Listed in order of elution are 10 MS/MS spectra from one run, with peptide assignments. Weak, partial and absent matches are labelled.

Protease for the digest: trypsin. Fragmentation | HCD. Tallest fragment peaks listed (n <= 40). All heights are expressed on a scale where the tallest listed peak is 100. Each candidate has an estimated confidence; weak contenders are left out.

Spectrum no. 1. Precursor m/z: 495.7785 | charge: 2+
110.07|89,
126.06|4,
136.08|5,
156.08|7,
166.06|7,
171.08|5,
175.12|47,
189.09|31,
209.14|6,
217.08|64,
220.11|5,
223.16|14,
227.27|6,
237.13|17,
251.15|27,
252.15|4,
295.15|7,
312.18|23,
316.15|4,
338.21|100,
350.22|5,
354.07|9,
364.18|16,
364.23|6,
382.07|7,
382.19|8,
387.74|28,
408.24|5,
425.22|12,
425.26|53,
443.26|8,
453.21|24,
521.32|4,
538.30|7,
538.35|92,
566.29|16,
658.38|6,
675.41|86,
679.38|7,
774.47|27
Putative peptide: SEVHLIHR (secure)
Theoretical neutral mass: 989.5407 Da
Peptide ends: one end was not made by the enzyme
Peaks accounted for:
imm. H 110.07
y_1 175.12
a_2 189.09
internal-VH-CO 209.14
b_2 217.08
internal-HL-CO 223.16
internal-VH 237.13
internal-HL 251.15
y_2-NH3 295.15
y_2 312.18
b_3 316.15
y_5 2+ 338.21
internal-VHL 350.22
internal-HLI 364.23
y_6 2+ 387.74
y_3-NH3 408.24
a_4 425.22
y_3 425.26
y_7-H2O 2+ 443.26
b_4 453.21
y_4-NH3 521.32
a_5 538.30
y_4 538.35
b_5 566.29
y_5-NH3 658.38
y_5 675.41
b_6 679.38
y_6 774.47

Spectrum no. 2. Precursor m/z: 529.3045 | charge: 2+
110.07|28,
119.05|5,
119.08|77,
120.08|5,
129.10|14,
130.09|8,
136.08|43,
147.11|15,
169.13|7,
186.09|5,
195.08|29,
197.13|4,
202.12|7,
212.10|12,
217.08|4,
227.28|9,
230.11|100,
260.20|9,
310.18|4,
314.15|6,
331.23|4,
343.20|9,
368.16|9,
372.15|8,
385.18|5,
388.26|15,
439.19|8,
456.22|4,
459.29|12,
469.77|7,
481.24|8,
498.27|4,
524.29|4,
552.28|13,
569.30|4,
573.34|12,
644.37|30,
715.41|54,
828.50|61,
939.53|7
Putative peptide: TQLAANAGALK (secure)
Theoretical neutral mass: 1056.5928 Da
Peptide ends: one end was not made by the enzyme
Peaks accounted for:
y_1-H2O 129.10
y_1-NH3 130.09
y_1 147.11
internal-AN 186.09
a_2 202.12
b_2-H2O 212.10
b_2 230.11
y_2 260.20
internal-ANAG 314.15
y_3 331.23
b_3 343.20
y_4 388.26
y_5 459.29
y_6 573.34
y_7 644.37
y_8 715.41
y_9 828.50
y_10-NH3 939.53

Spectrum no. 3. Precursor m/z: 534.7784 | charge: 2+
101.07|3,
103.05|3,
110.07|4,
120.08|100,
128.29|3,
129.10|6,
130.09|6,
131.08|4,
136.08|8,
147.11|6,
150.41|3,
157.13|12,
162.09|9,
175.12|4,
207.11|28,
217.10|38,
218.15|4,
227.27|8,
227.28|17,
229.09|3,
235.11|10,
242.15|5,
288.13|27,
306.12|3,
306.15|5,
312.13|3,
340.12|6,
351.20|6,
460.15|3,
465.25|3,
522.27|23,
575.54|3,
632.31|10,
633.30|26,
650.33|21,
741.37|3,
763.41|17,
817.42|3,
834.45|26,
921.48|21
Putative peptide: FSAIQGNGFK (secure)
Theoretical neutral mass: 1067.5400 Da
Peptide ends: one end was not made by the enzyme
Peaks accounted for:
imm. Q 101.07
imm. F 120.08
y_1-H2O 129.10
y_1-NH3 130.09
y_1 147.11
a_2 207.11
b_2-H2O 217.10
internal-GNG 229.09
b_2 235.11
internal-IQ 242.15
b_3-H2O 288.13
b_3 306.15
y_3 351.20
y_4 465.25
y_5 522.27
y_6-NH3 633.30
y_6 650.33
y_7 763.41
y_8-NH3 817.42
y_8 834.45
y_9 921.48

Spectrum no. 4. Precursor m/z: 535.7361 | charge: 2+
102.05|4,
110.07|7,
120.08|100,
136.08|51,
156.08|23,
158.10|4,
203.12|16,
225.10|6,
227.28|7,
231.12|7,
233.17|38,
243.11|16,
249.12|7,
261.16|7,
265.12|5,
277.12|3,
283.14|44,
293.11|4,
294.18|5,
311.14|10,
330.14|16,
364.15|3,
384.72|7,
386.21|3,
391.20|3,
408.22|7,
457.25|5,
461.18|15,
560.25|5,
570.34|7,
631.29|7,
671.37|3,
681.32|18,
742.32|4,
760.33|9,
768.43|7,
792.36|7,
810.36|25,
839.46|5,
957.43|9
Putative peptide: FYEAVMSSH (secure)
Theoretical neutral mass: 1069.4539 Da
Peptide ends: one end was not made by the enzyme
Peaks accounted for:
imm. E 102.05
imm. H 110.07
imm. F 120.08
imm. Y 136.08
y_1 156.08
internal-VM-CO 203.12
y_2-H2O 225.10
internal-VM 231.12
y_2 243.11
internal-YE-CO 265.12
a_2 283.14
internal-YE 293.11
b_2 311.14
y_3 330.14
internal-YEA 364.15
y_4 461.18
y_5 560.25
y_6 631.29
y_7-H2O 742.32
y_7 760.33

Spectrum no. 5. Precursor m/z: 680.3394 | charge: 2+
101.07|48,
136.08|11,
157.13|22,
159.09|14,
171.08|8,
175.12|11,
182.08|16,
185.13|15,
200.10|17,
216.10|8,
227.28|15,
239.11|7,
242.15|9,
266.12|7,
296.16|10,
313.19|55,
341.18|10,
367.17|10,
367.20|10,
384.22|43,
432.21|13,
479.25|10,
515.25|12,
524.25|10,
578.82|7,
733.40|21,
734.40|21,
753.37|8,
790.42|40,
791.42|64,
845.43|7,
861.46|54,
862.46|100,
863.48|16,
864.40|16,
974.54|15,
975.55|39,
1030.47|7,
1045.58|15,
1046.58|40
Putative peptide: QSWLTHQPSLY (favoured)
Peaks accounted for:
a_1 101.07
imm. Y 136.08
imm. W 159.09
y_1 182.08
b_2 216.10
b_7-H2O 2+ 432.21
y_4 479.25
b_9-H2O 2+ 524.25
b_6 753.37
b_7-NH3 864.40

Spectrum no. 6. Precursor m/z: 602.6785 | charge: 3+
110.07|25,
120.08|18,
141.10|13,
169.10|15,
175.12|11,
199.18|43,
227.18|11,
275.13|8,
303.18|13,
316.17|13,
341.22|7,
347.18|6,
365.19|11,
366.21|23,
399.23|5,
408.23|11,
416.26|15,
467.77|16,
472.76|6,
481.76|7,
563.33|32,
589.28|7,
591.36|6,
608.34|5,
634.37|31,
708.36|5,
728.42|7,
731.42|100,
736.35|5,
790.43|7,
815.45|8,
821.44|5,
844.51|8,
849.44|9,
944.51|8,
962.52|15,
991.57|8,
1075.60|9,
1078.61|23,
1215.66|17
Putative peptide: IINIHHSFLPAFIGAR (secure)
Theoretical neutral mass: 1805.0101 Da
Peaks accounted for:
imm. H 110.07
imm. F 120.08
internal-PA-CO 141.10
internal-PA 169.10
y_1 175.12
a_2 199.18
b_2 227.18
internal-HH 275.13
y_3 303.18
internal-PAF 316.17
b_3 341.22
internal-NIH 365.19
y_7 2+ 366.21
b_7-H2O 2+ 399.23
b_7 2+ 408.23
y_4 416.26
b_8-H2O 2+ 472.76
b_8 2+ 481.76
y_5 563.33
b_5 591.36
y_11 2+ 608.34
y_6 634.37
b_6 728.42
y_7 731.42
y_14 2+ 790.43
b_7 815.45
y_8 844.51
b_8-H2O 944.51
b_8 962.52
y_9 991.57
b_9 1075.60
y_10 1078.61
y_11 1215.66

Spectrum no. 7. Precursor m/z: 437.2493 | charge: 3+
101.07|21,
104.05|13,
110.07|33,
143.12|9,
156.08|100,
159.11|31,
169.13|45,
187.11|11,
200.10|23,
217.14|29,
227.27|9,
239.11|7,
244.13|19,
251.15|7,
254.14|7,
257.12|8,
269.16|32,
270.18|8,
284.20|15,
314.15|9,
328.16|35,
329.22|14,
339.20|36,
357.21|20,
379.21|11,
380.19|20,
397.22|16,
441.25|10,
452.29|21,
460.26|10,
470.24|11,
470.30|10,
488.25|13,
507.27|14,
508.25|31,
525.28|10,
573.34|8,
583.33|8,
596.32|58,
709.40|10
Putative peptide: LMSVGLIAQQLH (secure)
Theoretical neutral mass: 1308.7224 Da
Peptide ends: one end was not made by the enzyme
Peaks accounted for:
imm. Q 101.07
imm. M 104.05
imm. H 110.07
y_1 156.08
internal-SV-CO 159.11
internal-SV 187.11
internal-AQ 200.10
a_2 217.14
internal-SVG 244.13
y_2-H2O 251.15
internal-QQ 257.12
y_2 269.16
internal-VGL 270.18
internal-GLI 284.20
b_3-H2O 314.15
internal-AQQ 328.16
internal-SVGL 357.21
y_3-H2O 379.21
y_3-NH3 380.19
y_3 397.22
internal-IAQQ 441.25
a_5 460.26
b_5-H2O 470.24
b_5 488.25
y_4-H2O 507.27
y_4-NH3 508.25
y_4 525.28
b_6-H2O 583.33
y_5 596.32
y_6 709.40

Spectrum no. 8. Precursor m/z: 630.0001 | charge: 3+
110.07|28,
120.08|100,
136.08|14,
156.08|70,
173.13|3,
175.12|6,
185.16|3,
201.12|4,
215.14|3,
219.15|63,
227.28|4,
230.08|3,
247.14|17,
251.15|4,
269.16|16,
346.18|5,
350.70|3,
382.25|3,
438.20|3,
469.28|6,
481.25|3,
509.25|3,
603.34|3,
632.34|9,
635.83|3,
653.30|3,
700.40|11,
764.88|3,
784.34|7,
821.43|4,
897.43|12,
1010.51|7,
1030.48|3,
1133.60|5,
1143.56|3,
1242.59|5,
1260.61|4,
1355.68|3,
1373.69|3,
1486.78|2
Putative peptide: FVLSNGHGSMLIYSLLH (secure)
Theoretical neutral mass: 1886.9713 Da
Peptide ends: one end was not made by the enzyme
Peaks accounted for:
imm. H 110.07
imm. F 120.08
imm. Y 136.08
y_1 156.08
internal-LS-CO 173.13
internal-LS 201.12
a_2 219.15
b_2 247.14
y_2-H2O 251.15
y_2 269.16
y_3 382.25
y_4 469.28
y_5 632.34
y_11 2+ 635.83
y_14 2+ 764.88
y_15 2+ 821.43
b_10 1030.48
y_10 1133.60
b_11 1143.56

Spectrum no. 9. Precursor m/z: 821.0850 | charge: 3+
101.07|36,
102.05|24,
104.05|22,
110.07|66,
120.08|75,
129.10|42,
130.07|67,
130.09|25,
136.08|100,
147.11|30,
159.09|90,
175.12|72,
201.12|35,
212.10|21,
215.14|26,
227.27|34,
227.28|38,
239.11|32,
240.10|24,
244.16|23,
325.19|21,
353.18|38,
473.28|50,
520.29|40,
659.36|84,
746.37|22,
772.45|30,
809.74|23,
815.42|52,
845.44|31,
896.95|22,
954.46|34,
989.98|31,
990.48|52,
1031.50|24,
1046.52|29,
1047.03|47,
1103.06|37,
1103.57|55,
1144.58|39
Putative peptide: QQILADLFGQVTEAYIEPTFR with a sodium ion in place of a proton (+21.982 Da) (unlocalised) (uncertain)
Peaks accounted for:
a_1 101.07
imm. E 102.05
imm. F 120.08
imm. Y 136.08
y_1 175.12
b_2-H2O 239.11
b_2-NH3 240.10
b_3-NH3 353.18
y_4 520.29
y_15 2+ 896.95
y_16 2+ 954.46
y_17 2+ 989.98
y_17 2+ isotope 990.48
y_18 2+ 1046.52
y_18 2+ isotope 1047.03
y_19 2+ 1103.06
y_19 2+ isotope 1103.57

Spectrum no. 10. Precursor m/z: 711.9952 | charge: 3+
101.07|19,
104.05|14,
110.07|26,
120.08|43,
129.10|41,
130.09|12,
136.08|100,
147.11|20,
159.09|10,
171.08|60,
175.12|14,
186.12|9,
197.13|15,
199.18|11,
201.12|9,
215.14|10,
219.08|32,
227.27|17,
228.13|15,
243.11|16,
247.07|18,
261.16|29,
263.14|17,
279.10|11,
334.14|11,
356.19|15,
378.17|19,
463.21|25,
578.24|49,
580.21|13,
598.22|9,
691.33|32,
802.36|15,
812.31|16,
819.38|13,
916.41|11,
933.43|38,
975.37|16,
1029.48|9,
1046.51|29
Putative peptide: N(+0.98)MSTYVDYIINQIDSDNK (secure)
Theoretical neutral mass: 2132.9572 Da
Peaks accounted for:
imm. Q 101.07
imm. M 104.05
y_1-H2O 129.10
y_1-NH3 130.09
imm. Y 136.08
y_1 147.11
a_2 219.08
internal-IN 228.13
internal-NQ 243.11
b_2 247.07
y_2 261.16
internal-YV 263.14
internal-DY 279.10
internal-INQ 356.19
internal-YVD 378.17
y_4 463.21
y_5 578.24
b_5-H2O 580.21
b_5 598.22
y_6 691.33
y_7-NH3 802.36
b_7 812.31
y_7 819.38
y_8-NH3 916.41
y_8 933.43
b_8 975.37
y_9-NH3 1029.48
y_9 1046.51